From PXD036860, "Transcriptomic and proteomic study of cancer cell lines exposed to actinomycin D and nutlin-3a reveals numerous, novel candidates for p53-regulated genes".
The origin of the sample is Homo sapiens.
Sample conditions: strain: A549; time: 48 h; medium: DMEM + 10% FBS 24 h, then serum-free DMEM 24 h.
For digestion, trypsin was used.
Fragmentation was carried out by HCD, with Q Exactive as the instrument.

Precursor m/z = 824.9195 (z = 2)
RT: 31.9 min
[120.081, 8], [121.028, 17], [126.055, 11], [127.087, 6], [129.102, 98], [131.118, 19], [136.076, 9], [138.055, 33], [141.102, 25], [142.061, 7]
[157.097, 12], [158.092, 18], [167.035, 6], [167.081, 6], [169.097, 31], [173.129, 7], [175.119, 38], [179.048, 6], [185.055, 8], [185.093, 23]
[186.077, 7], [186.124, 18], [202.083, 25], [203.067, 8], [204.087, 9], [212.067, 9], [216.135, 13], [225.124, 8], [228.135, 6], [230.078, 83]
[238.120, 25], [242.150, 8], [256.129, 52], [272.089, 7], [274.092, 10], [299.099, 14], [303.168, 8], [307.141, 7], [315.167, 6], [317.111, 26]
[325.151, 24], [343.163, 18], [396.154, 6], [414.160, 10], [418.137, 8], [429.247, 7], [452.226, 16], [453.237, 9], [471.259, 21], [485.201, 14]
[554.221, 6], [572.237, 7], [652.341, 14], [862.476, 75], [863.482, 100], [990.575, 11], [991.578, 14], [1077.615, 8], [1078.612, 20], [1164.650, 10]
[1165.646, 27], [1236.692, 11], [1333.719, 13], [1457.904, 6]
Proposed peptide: (cam)-GDSPASSKPISINYR, 0.70; else something else, 0.30
Ions assigned: 136.08 is immonium Y; 158.09 is y1-17; 175.12 is y1; 202.08 is a2; 212.07 is b2-18; 230.08 is b2; 238.12 is internal SPA-18; 256.13 is internal SPA; 299.10 is b3-18; 303.17 is internal SSK; 315.17 is internal SIN; 317.11 is b3; 343.16 is internal SPAS; 396.15 is b4-18; 414.16 is b4; 452.23 is y3; 471.26 is internal PASSK; 485.20 is b5; 554.22 is b6-18; 572.24 is b6; 652.34 is y5; 862.48 is y7; 990.58 is y8; 1077.62 is y9; 1164.65 is y10